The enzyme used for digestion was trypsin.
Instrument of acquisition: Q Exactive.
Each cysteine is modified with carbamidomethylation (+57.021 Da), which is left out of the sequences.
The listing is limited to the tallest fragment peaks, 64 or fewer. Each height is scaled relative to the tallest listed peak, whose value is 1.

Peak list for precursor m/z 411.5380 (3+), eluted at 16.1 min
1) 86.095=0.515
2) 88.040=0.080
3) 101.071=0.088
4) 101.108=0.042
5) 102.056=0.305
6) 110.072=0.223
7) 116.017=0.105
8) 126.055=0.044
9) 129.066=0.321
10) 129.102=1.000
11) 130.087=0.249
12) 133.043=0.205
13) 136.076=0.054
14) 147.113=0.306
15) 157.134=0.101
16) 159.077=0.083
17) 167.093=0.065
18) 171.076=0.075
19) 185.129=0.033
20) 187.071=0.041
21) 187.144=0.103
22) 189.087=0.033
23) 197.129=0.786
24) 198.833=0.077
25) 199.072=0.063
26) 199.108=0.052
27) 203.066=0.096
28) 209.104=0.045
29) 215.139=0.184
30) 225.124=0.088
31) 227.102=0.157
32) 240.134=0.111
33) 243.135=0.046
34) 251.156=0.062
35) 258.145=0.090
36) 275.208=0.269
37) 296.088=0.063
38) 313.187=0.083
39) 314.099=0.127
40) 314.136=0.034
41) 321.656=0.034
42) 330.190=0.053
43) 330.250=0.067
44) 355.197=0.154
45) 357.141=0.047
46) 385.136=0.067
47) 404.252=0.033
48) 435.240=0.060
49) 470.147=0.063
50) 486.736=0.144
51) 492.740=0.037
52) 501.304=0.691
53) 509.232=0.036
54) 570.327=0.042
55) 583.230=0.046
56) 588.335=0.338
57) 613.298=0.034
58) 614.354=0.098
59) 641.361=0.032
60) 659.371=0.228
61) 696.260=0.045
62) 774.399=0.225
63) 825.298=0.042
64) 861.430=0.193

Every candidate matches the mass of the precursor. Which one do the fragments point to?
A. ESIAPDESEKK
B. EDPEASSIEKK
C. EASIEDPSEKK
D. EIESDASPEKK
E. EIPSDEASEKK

The peptide is EIESDASPEKK (D). Matches (b and y ions) = 3 for A, 3 for B, 4 for C, 11 for D and 4 for E.

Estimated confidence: high, 99%
Annotation: imm. L/I 86.095, imm. D 88.040, imm. K 101.108, a1 102.056, y1-H2O 129.102, y1-NH3 130.087, y1 147.113, internal AS 159.077, internal DA 187.071, internal PE-CO 199.108, internal SD 203.066, a2 215.139, b2-H2O 225.124, internal PE 227.102, internal EK-H2O 240.134, b2 243.135, y4 2+ 251.156, internal EK 258.145, y2 275.208, internal SPE 314.136, y6 2+ 330.190, internal PEK 355.197, y3 404.252, y9-H2O 2+ 486.736, y4 501.304, y5-H2O 570.327, y5 588.335, y6-H2O 641.361, y6 659.371, y7 774.399, y8 861.430